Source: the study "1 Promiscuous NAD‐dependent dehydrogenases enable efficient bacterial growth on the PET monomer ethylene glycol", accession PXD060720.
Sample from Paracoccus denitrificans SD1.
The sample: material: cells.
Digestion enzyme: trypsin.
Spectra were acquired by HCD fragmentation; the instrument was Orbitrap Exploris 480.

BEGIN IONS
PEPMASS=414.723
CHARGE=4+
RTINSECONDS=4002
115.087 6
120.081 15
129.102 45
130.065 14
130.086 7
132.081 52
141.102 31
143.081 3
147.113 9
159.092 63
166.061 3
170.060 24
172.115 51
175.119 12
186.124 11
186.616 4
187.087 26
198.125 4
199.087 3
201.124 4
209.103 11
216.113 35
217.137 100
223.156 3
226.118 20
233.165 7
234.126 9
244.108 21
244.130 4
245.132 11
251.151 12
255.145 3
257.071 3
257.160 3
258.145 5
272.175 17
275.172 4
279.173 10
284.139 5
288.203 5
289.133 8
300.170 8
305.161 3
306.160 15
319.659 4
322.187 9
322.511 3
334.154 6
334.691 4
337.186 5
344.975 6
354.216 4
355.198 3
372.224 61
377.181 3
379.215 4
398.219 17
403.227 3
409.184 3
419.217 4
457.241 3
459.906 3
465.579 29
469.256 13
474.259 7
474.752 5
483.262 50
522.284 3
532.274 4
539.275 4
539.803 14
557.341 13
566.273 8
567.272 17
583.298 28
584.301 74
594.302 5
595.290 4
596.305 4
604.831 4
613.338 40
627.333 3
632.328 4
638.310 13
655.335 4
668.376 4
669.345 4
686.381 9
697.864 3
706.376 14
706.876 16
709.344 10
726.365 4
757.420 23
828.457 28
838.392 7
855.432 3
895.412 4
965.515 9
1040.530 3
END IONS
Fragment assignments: 217.137 [a2]; 584.301 [internal-WFLH]; 159.092 [immonium W]; 372.224 [y3]; 483.262 [y9^2]; 129.102 [y1-H2O]; 613.338 [y11^2]; 828.457 [y8]; 757.420 [y7]; 398.219 [internal-FLH]; 706.876 [y12^2+i]; 120.081 [immonium F]; 706.376 [y12^2]; 539.803 [y10^2]; 557.341 [y5]; 469.256 [internal-FLHA]; 245.132 [b2]; 279.173 [y5^2]; 322.187 [internal-LHA]; 147.113 [y1]; 965.515 [y9]; 686.381 [y6]; 474.259 [y9-H2O^2]; 130.086 [y1-NH3]; 258.145 [y2-NH3]; 474.752 [y9-NH3^2]; 186.616 [y3^2]; 275.172 [y2]; 334.691 [y6-H2O^2]; 604.831 [y11-NH3^2]; 354.216 [y3-H2O]; 379.215 [y7^2]; 668.376 [y6-H2O]; 697.864 [y12-NH3^2]; 257.160 [y2-H2O]; 409.184 [internal-HAAE]; 322.511 [y9^3]; 355.198 [y3-NH3]
Sequences that fit:
1) MLWFLHAAEGKPQK - almost certain, 99%
PTMs: none | Monoisotopic mass: 1654.8654 Da | Bonds covered: 11 of 13